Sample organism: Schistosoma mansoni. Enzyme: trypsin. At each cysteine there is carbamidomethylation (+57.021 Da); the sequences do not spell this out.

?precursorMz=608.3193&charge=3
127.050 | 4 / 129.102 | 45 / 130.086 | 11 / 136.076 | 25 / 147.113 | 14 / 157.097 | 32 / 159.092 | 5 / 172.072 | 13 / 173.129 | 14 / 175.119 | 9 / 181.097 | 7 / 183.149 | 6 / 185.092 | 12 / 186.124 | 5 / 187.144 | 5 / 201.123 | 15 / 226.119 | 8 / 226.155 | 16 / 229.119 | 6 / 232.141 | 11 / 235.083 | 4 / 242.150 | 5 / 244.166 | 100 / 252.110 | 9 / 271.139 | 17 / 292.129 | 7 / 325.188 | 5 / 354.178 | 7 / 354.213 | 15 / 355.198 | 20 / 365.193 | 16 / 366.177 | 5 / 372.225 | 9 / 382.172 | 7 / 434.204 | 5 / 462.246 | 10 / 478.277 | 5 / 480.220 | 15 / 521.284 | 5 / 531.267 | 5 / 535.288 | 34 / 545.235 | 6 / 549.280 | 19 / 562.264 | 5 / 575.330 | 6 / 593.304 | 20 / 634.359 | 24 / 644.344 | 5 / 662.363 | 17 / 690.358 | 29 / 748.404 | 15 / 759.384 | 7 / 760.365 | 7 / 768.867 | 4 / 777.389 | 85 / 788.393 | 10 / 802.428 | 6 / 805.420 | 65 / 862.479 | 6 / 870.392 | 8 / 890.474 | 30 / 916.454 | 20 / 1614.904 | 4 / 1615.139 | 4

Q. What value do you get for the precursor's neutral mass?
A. (m/z − 1.00728) × 3 = 1821.936 Da.

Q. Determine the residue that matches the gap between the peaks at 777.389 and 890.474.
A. The gap equals 113.085 and corresponds to leucine or isoleucine (L/I), which has a residue mass of 113.084.

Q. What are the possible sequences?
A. SPLNHIDLQGNVYQPK - 0.99

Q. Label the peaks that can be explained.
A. 244.17 y2 | 777.39 b7 | 805.42 y7 | 129.10 y1-H2O | 535.29 y4 | 157.10 a2 | 890.47 b8 | 690.36 int PLNHID | 136.08 imm(Y) | 634.36 y5 | 916.45 y8-NH3 | 355.20 y3-NH3 | 549.28 b5 | 271.14 int GNV | 662.36 b6 | 226.16 y2-H2O | 365.19 int LNH | 748.40 y6 | 480.22 int NHID | 354.21 y3-H2O | 201.12 int ID-CO | 147.11 y1 | 172.07 int GN | 185.09 b2 | 130.09 y1-NH3 | 788.39 y7-NH3 | 462.25 int PLNH | 252.11 int NH | 372.23 y3 | 226.12 int QP | 759.38 b7-H2O | 760.37 b7-NH3 | 292.13 int YQ | 229.12 int ID | 575.33 int PLNHI | 862.48 a8 | 366.18 int HID | 521.28 a5 | 325.19 int PLN | 434.20 int GNVY | 242.15 int LQ | 478.28 int LNHI | 531.27 b5-H2O